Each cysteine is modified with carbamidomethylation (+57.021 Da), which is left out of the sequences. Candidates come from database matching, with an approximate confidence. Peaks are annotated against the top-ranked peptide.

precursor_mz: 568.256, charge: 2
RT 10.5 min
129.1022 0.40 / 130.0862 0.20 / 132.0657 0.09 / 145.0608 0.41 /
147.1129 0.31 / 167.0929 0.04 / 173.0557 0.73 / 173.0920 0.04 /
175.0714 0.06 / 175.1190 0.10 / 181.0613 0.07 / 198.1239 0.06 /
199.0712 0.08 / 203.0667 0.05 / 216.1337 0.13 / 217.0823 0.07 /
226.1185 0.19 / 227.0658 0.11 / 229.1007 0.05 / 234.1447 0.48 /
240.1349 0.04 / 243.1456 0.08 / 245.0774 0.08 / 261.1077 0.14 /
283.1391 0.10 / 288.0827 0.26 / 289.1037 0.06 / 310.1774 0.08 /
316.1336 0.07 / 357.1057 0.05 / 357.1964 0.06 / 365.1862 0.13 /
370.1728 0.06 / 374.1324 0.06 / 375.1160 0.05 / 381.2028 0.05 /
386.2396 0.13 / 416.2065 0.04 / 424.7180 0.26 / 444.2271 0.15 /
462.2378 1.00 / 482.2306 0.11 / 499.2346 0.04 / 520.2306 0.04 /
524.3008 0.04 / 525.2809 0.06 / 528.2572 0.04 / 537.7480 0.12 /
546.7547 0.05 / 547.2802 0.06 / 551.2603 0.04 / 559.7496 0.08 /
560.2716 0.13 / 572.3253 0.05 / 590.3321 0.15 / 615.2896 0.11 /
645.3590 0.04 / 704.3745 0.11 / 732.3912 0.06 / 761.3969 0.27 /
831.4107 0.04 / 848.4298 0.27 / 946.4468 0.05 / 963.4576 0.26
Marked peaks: 147.1129: y(1) +K; 234.1447: y(2) +S; 365.1862: y(3) +M; 462.2378: y(4) +P; 590.3321: y(5) +K; 704.3745: y(6) +N; 761.3969: y(7) +G; 381.2028: y(7)^2; 848.4298: y(8) +S; 424.7180: y(8)^2; 963.4576: y(9) +D; 482.2306: y(9)^2; 173.0557: b(1) +[+43.0058]-E; 288.0827: b(2) +D; 375.1160: b(3) +S; 129.1022: y(1)-18; 130.0862: y(1)-17; 216.1337: y(2)-18; 444.2271: y(4)-18; 572.3253: y(5)-18; 831.4107: y(8)-17; 416.2065: y(8)-17^2; 357.1057: b(3)-18; 145.0608: a(1); 175.0714: DS-28 internal; 203.0667: DS internal; 229.1007: PM internal; 243.1456: NK internal; 316.1336: PMS internal; 357.1964: KPM internal; 374.1324: DSGN internal
Candidates:
* [+43.0058]-EDSGNKPMSK (prob. 0.99)
Modified residues: carbamylation on the N-terminus
Calculated mass: 1134.4975 Da
Matched intensity: 72%
Bonds covered: 9 of 9
Source protein: Survival of motor neuron-related-splicing factor 30 (SMNDC1, O75940)
Neutral mass: 1134.497 Da

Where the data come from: Sample organism: Homo sapiens. Sample conditions: clinical group: histologically normal; time: adult; material: monocytes; extract: basic reversed-phase peptide fractionation; method: basic reversed-phase fractionation, LTQ Orbitrap Elite; fraction: 17. The protease here was trypsin. How were the ions fragmented? By HCD.